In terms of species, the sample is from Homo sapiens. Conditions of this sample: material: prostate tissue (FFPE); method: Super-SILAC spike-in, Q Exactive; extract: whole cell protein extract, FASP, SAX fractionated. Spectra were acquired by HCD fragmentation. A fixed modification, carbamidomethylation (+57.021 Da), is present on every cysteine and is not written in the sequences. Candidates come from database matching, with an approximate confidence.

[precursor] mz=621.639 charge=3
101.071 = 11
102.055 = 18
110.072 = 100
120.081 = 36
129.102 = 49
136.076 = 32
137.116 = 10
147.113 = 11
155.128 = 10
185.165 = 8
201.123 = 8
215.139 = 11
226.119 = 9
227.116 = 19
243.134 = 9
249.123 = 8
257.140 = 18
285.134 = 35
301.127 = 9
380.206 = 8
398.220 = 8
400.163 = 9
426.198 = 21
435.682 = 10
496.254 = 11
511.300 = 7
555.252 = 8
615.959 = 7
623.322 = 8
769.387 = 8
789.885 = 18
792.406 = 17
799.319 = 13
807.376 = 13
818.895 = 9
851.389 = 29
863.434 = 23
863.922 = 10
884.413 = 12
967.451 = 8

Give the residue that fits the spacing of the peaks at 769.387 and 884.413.
It works out to 115.026, which fits aspartate (D) (residue mass 115.027).

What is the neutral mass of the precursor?
Using (m/z − 1.00728) × 3, the mass is 1861.895 Da.

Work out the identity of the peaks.
227.116 y2 +HA; 496.254 y5 +PTA; 851.389 y8 +PEE; 426.198 y8++; 789.885 y14++; 285.134 b2 +HF; 398.220 b3 +L; 511.300 b4 +L; 769.387 b6 +EE; 884.413 b7 +D; 818.895 b14++; 380.206 b3-H2O; 257.140 a2; 615.959 precursor-NH3+++; 215.139 LE-CO internal; 243.134 LE internal; 102.055 E immonium; 110.072 H immonium; 120.081 F immonium

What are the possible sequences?
HFLLEEDKPEEPTAHA [near certain]

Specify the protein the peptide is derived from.
Fatty acid synthase (FASN, P49327), residues 1516 to 1531.

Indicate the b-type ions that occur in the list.
b2, b3, b4, b6, b7 and b14.

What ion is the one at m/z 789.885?
Ion: y14++. m/z: 789.885. Corresponds to the last 14 residues (LLEEDKPEEPTAHA), charge 2+.